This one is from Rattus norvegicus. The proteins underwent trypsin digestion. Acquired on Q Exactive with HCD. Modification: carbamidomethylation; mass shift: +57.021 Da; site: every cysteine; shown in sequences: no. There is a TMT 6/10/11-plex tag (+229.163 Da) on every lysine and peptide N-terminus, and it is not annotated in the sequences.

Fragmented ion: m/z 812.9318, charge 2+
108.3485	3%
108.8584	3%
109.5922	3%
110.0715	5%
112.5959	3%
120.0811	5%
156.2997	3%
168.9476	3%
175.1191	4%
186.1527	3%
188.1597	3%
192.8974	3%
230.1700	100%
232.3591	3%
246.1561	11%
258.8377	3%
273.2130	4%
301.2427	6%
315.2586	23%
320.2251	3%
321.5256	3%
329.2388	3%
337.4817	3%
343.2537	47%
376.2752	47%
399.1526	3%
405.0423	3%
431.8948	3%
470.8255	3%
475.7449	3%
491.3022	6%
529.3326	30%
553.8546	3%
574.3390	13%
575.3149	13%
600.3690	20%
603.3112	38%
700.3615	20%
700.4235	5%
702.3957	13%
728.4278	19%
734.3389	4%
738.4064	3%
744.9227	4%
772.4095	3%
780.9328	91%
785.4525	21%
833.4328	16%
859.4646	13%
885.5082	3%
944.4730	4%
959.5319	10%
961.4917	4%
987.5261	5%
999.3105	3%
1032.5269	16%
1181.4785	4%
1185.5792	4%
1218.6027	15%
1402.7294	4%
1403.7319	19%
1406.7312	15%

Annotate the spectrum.
tag ion (230.1700); parent-CH4SO++ (780.9328); b1+ (343.2537); y1+ (376.2752); b2+ (529.3326); a1+ (315.2586); b3+ (600.3690); b4+ (728.4278); y7-CH4SO+ (1032.5269); y5-CH4SO+ (833.4328); y3-CH4SO+ (574.3390); b5+ (859.4646); y4-CH4SO+ (702.3957); a6+ (959.5319); y2+ (491.3022); b6+ (987.5261); y6-CH4SO+ (961.4917)

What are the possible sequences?
#1 LWAQMQM(+15.99)DK: secure, 99%

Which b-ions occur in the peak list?
b1, b2, b3, b4, b5 and b6.